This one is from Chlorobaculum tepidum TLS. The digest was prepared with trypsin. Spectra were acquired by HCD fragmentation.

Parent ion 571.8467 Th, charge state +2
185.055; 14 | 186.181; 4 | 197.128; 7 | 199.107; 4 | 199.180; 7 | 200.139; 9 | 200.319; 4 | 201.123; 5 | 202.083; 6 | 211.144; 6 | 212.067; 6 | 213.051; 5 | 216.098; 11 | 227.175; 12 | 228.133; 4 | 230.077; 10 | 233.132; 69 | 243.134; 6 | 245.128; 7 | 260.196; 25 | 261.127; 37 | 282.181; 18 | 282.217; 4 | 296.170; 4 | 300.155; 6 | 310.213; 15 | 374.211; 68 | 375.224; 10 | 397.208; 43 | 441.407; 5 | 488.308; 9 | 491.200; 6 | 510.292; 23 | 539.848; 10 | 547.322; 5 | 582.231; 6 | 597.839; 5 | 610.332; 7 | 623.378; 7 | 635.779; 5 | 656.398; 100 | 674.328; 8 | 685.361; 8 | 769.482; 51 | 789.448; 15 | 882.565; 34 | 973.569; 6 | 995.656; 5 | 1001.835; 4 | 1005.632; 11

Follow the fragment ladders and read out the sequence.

The precursor's neutral mass is 1141.679 Da, given m/z 571.8467 and charge 2+.

y series, read from the C-terminus, beginning at water plus a proton (19.018):
y2 260.196: +241.178 = a gap that fits K + L/I (order open)
y3 375.224: +115.028 = D
y4 488.308: +113.084 = L/I
y6 656.398: +168.090 = a gap that fits A + P (order open)
y7 769.482: +113.084 = L/I
y8 882.565: +113.083 = L/I
y9 995.656: +113.091 = L/I
Delta mass, final y ion to intact peptide (MH+): 147.03 = M(+15.99)

With a proton (1.007) as the starting point, the b ladder from the N-terminus reads:
b2 261.127: +260.120 = a gap that fits L/I + M(+15.99), or P + Y (order open)
b3 374.211: +113.084 = L/I

Together the steps give M(+15.99)LLL<gap 168.090>LD<gap 241.178>, with each open stretch written as its mass. I and L are not distinguished.

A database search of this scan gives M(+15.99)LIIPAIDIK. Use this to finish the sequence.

168.090 = PA (calculated 168.090)
241.178 = IK (calculated 241.179)
Its calculated mass is 1141.678 Da, and the precursor gives 1141.679.

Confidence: confident
Matched peaks:
b(2)-CH4SO 197.128
int LI-CO 199.180
int IP 211.144
int LI 227.175
a(2) 233.132
y(2) 260.196
b(2) 261.127
int IPA 282.181
int AID 300.155
b(3)-CH4SO 310.213
b(3) 374.211
y(3) 375.224
int PAID 397.208
y(4) 488.308
int PAIDI 510.292
parent-CH4SO++ 539.848
y(6) 656.398
y(7) 769.482
y(8) 882.565
y(9) 995.656